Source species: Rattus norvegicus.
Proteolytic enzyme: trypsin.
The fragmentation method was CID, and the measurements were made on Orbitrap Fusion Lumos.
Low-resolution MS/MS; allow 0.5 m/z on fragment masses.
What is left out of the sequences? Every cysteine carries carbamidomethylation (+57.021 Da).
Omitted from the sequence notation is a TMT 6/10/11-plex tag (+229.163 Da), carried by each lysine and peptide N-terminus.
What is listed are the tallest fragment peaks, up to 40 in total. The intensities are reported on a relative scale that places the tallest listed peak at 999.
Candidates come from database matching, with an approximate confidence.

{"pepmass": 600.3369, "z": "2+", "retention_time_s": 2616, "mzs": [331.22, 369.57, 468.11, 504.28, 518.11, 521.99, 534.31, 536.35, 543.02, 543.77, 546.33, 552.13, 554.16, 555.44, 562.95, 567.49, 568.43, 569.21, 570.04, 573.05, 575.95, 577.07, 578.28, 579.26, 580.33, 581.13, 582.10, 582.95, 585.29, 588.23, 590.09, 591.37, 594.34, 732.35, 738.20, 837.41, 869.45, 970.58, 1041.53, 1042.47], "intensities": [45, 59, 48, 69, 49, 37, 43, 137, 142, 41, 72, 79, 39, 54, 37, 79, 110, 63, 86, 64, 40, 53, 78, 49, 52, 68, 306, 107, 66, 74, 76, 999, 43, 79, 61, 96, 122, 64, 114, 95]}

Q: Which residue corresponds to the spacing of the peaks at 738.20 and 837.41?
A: Observed 99.21, residue mass 99.07, matched to valine (V).

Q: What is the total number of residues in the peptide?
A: Residues: 9.

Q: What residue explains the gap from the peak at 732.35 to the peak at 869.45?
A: The spacing of 137.10 matches histidine (H), whose residue mass is 137.06.

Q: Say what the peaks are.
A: y7 732.35, y8 869.45, b1 331.22, b2 468.11, b5 738.20, b6 837.41, precursor-H2O²⁺ 591.37

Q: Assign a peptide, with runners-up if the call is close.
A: THGNVVSTR
Estimated confidence: strong

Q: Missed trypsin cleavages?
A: Count: 0.

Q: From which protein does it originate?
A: Fatty acid-binding protein, heart (Fabp3, P07483), residues 119 to 127.

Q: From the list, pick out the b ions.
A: b1, b2, b5 and b6.